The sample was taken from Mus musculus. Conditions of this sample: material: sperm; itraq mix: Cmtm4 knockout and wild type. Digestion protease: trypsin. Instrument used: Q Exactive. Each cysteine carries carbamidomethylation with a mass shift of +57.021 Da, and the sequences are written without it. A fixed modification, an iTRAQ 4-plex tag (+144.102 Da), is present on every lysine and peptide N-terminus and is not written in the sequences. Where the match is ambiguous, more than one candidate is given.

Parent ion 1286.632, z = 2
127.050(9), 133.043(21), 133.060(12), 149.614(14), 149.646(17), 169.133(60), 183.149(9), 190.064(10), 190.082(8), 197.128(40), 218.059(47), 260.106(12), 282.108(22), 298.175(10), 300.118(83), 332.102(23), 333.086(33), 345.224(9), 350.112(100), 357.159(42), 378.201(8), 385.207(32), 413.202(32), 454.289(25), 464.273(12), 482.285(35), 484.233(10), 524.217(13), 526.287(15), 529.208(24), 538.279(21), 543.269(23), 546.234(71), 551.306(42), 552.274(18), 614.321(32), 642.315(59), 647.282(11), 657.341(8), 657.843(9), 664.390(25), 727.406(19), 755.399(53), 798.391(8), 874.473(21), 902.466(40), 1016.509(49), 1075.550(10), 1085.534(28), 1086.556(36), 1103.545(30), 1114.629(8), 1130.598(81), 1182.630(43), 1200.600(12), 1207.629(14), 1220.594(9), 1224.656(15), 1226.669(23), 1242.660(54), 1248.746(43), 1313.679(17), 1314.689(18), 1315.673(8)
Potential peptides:
* LSHCLFNSPLPSDIISTPVCGN, secure, 99%
Modified residues: only the fixed ones
Chemical formula: C109[13C]3H178N29[15N]O35S2
Matched intensity: 58%
Bond coverage: 14 of 21
Neutral mass: 2571.249 Da
Order taken from the database: L1-S2, P11-S16, P18-V19
Explained peaks: 133.043 is C(cam) immonium, 133.060 is y1, 190.082 is y2, 282.108 is int PSD-H2O, 298.175 is int SPL, 300.118 is int PSD, 332.102 is y3-H2O, 333.086 is y3-NH3, 345.224 is b2, 350.112 is y3, 357.159 is int PVC, 385.207 is int STPV, 413.202 is int LPSD, 454.289 is a3, 464.273 is b3-H2O, 482.285 is b3, 526.287 is int PSDII, 529.208 is y5-NH3, 546.234 is y5, 614.321 is a4, 642.315 is b4, 647.282 is y6, 727.406 is a5, 755.399 is b5, 798.391 is b13-NH3++, 874.473 is a6, 902.466 is b6, 1016.509 is b7, 1075.550 is a8, 1085.534 is b8-H2O, 1103.545 is b8, 1200.600 is b9, 1313.679 is b10, 1314.689 is b10 isotope